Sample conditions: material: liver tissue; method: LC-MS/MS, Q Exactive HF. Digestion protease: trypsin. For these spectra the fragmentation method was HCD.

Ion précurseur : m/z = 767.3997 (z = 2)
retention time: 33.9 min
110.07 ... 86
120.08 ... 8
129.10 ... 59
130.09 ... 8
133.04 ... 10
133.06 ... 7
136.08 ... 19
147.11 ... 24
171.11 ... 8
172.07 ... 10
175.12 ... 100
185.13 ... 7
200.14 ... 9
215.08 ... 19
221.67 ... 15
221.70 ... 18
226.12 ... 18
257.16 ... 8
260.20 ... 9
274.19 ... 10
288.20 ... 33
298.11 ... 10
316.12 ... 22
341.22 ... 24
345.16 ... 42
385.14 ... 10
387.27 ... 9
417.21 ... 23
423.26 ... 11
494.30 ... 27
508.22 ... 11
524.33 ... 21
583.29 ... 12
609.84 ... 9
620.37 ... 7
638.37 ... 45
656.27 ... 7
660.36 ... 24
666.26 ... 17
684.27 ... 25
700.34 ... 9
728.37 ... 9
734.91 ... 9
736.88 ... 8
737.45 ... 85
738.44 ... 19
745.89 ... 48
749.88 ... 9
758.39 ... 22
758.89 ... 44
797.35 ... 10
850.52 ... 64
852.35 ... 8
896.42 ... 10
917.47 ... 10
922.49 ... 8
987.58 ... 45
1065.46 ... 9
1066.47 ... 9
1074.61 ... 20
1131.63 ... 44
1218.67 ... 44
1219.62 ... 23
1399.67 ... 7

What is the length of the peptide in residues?
Number of residues: 14.

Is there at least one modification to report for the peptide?
Affirmative: carbamylation on the N-terminus.

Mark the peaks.
immonium H at 110.07, y1 at 175.12, b2 at 215.08, y2-NH3 at 257.16, y2 at 274.19, b3-H2O at 298.11, b3 at 316.12, b4-H2O at 385.14, y3 at 387.27, y8++ at 494.30, y4 at 524.33, y11++ at 609.84, y5 at 638.37, a7 at 656.27, y12++ at 660.36, b7-H2O at 666.26, b7 at 684.27, y6 at 737.45, precursor-H2O++ at 758.39, precursor-NH3++ at 758.89, b8 at 797.35, y7 at 850.52, b9 at 896.42, y8 at 987.58, y9 at 1074.61, y10 at 1131.63, y11 at 1218.67

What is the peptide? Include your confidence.
(+43.01)-GNTSGSHIVNHLVR
Conf.: confident

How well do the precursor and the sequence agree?
A theoretical m/z of 767.3977 puts the error at +2.6 ppm.

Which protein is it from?
Regulator of nonsense transcripts 1 (UPF1, Q92900), residues 149 to 162.

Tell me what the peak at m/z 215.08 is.
You are looking at b2 at m/z 215.08, which corresponds to the first 2 residues (GN), charge 1+.

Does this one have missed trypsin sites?
None were missed.